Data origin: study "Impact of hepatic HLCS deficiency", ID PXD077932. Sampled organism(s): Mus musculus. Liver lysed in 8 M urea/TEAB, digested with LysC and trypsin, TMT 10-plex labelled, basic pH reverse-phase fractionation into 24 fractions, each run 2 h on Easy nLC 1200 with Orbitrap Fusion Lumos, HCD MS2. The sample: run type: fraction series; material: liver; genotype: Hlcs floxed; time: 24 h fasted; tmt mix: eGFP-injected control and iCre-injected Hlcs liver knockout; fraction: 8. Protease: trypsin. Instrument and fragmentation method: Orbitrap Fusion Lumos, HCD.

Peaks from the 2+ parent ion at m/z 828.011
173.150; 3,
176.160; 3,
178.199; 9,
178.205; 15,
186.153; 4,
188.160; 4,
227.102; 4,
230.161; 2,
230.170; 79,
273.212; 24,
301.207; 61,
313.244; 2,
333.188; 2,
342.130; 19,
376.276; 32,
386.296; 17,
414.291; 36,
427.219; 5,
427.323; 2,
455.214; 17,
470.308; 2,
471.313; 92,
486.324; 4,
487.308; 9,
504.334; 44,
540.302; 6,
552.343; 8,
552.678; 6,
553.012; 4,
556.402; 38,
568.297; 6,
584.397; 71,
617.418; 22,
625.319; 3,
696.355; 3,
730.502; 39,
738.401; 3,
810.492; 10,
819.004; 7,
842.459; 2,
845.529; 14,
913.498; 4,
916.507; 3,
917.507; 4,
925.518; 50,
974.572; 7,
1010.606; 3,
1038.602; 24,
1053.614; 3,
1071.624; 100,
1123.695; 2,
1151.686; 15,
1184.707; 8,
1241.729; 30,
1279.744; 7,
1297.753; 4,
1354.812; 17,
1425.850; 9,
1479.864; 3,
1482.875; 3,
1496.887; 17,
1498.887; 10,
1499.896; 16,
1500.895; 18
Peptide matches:
* (+229.16)-AIGLPEDLIQK(+229.16) (very strong, 99%)
Mods: a TMT 6/10/11-plex tag on the N-terminus and a TMT 6/10/11-plex tag on K11; Formula: C70[13C]8H133N15[15N]2O21; Monoisotopic mass: 1654.0071 Da; Intensity explained: 84%; Bond coverage: 10 of 10; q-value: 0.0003; Measured neutral mass: 1654.007 Da; Stretches of unproven order: none
Assignments: 1071.62: y7 | 471.31: b3 | 230.17: tag ion | 584.40: b4 | 301.21: b1 | 925.52: b7 | 504.33: y2 | 730.50: y4 | 556.40: a4 | 414.29: b2 | 376.28: y1 | 1241.73: y9 | 273.21: a1 | 1038.60: b8 | 617.42: y3 | 342.13: internal PED | 455.21: internal LPED | 386.30: a2 | 1354.81: y10 | 1151.69: b9 | 845.53: y5 | 810.49: b6 | 487.31: y2-17 | 1184.71: y8 | 1279.74: b10 | 819.00: precursor-18^2 | 974.57: y6 | 568.30: internal PEDLI | 227.10: internal PE | 486.32: y2-18 | 1053.61: y7-18 | 696.36: internal PEDLIQ | 1010.61: a8 | 1123.70: a9